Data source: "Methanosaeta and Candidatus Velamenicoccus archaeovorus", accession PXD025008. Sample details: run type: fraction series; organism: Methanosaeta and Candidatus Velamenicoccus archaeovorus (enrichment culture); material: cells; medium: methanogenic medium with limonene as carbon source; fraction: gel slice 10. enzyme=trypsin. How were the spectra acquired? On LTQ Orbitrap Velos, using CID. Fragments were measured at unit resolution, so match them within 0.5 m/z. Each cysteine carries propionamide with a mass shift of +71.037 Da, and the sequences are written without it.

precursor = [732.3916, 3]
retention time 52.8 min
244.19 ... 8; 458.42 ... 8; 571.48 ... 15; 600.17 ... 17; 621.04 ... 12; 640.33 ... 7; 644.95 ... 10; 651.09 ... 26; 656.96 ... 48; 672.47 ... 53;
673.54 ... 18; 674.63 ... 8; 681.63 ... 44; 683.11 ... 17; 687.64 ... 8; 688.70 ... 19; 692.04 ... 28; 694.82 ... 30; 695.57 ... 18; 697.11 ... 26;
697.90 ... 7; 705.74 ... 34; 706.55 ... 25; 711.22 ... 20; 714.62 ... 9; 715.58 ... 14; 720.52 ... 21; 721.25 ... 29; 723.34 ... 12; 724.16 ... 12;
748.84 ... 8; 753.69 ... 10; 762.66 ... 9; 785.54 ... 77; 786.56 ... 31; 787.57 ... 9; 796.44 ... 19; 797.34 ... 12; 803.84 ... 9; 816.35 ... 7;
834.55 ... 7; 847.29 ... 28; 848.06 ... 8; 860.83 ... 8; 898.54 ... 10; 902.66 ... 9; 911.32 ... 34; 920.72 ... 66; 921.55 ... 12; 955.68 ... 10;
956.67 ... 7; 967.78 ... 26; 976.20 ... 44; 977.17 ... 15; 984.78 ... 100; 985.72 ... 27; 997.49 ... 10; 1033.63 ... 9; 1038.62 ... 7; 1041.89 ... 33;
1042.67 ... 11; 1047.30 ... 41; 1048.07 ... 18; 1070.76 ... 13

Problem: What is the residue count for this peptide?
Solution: Number of residues: 19.

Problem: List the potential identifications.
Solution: INQM[Oxidation]TTEYKDGILTITIPK
Estimated probability: 0.99
Other possibilities: none close

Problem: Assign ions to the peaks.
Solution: 984.78: y17 2+; 785.54: y7; 920.72: y16 2+; 672.47: y6; 656.96: y17 3+; 681.63: y12 2+; 705.74: b12 2+; 1041.89: y18 2+; 786.56: y7 iso1; 694.82: y18 3+; 847.29: y15 2+; 796.44: y14 2+; 673.54: y6 iso1; 600.17: y11 2+; 571.48: y5; 1070.76: y10; 621.04: b10 2+; 997.49: b8; 955.68: y9; 898.54: y8; 762.66: b13 2+; 458.42: y4; 244.19: y2; 640.33: b11-H2O 2+; 834.55: b7; 816.35: b7-H2O; 956.67: y9 iso1